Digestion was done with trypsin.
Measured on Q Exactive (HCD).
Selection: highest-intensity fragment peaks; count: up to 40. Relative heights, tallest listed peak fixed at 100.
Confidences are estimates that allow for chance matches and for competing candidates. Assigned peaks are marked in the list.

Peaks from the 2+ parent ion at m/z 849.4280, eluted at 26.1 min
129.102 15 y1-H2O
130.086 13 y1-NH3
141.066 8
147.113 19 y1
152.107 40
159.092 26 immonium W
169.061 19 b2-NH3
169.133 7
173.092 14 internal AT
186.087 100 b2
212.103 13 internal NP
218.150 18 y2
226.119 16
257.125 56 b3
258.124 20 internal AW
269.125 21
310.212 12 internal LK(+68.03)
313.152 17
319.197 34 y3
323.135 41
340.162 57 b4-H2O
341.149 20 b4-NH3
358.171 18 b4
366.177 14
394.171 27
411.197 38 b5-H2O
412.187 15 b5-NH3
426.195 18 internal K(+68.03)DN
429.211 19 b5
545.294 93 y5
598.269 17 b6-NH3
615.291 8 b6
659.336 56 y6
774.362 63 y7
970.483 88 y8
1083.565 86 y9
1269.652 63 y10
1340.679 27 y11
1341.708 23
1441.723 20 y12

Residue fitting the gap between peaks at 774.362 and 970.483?
The difference is 196.121, which corresponds to lysine (K) with crotonylation, residue mass 196.121.

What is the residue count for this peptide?
The peptide is 15 residues long.

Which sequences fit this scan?
  ANATAWLK(+68.03)DNPETAK, 0.99

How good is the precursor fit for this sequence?
m/z (calc) = 849.4283; error = -0.4 ppm.